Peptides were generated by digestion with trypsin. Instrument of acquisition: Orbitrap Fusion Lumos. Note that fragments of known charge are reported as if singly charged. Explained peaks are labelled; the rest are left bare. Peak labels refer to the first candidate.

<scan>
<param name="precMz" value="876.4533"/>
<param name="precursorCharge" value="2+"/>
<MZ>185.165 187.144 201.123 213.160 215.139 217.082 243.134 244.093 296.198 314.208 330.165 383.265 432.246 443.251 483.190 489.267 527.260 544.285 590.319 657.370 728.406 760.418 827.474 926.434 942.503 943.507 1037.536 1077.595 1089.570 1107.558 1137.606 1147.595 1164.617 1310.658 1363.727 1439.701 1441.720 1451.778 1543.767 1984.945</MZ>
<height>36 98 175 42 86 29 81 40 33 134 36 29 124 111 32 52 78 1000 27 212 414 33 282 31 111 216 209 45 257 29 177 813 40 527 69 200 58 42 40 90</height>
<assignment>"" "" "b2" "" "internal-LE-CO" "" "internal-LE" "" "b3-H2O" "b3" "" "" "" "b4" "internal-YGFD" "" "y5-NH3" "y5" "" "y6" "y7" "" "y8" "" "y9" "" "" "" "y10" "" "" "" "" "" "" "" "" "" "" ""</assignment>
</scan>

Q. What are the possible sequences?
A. SLLEYGFDVAIPSNAR
Confidence in the match: very high
Alternatives: none found

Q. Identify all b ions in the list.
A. b2, b3 and b4.